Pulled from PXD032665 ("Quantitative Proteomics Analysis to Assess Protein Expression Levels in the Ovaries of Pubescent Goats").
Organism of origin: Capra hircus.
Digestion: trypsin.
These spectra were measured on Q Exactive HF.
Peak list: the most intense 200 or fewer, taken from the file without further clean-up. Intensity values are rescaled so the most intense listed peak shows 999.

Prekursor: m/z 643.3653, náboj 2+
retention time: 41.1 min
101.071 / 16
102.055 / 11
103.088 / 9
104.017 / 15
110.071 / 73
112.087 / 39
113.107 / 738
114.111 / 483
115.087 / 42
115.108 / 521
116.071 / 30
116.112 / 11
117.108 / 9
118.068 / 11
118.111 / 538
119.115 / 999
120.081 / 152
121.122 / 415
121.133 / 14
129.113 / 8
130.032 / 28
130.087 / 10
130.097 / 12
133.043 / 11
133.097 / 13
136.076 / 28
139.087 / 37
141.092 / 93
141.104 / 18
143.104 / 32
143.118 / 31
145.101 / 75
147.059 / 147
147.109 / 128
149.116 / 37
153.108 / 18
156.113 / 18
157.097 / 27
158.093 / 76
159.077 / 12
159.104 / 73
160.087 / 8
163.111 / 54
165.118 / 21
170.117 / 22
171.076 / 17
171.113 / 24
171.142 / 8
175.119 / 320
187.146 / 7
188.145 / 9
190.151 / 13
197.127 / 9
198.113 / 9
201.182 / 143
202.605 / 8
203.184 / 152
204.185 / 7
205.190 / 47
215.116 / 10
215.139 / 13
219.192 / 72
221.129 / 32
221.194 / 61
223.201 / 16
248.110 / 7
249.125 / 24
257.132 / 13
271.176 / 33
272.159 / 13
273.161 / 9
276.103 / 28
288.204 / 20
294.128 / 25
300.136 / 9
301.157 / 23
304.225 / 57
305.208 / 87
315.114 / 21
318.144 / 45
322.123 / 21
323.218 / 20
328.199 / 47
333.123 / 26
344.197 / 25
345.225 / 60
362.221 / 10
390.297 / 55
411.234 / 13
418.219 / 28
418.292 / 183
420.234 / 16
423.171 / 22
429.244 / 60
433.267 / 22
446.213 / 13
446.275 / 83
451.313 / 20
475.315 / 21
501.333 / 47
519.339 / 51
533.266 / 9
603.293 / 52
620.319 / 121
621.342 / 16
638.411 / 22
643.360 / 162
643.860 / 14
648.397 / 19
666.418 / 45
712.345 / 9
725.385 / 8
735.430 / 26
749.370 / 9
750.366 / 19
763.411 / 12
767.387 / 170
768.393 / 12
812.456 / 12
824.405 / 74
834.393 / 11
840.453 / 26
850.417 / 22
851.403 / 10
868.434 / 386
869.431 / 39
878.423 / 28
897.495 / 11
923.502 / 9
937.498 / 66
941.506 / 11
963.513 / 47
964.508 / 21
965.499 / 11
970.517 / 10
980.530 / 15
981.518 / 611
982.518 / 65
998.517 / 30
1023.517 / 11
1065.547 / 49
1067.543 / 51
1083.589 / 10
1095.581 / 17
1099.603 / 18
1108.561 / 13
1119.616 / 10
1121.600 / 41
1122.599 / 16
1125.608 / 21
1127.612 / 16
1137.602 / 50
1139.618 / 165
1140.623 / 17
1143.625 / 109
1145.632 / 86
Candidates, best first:
1. [iTRAQ8plex]-ITFC[Propionamide]TGIR [90%]
Matched intensity: 57% | Cleavages seen: 7 of 7 | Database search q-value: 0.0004 | Precursor neutral mass: 1284.716 Da | Residues the ladder does not order: none
Ions assigned: immonium R-NH3 112.087, tag reporter 113.107, tag reporter 114.111, tag reporter 115.108, tag reporter 116.112, tag reporter 117.108, tag reporter 118.111, tag reporter 119.115, tag reporter 121.122, immonium R 129.113, y1-NH3 158.093, y1 175.119, y2-NH3 271.176, TGI internal 272.159, y2 288.204, C[Propionamide]TG-H2O internal 315.114, y3-NH3 328.199, C[Propionamide]TG internal 333.123, y3 345.225, a1 390.297, b1 418.292, TFC[Propionamide] internal 423.171, y4-NH3 429.244, y4 446.275, b2-H2O 501.333, b2 519.339, y5-NH3 603.293, y5 620.319, a3 638.411, b3-H2O 648.397, b3 666.418, y6-H2O 749.370, y6-NH3 750.366, y6 767.387, y6+i 768.393, b4 840.453, y7-H2O 850.417, y7-NH3 851.403, y7 868.434, y7+i 869.431, b5-H2O 923.502, b5 941.506, b6-H2O 980.530, b6 998.517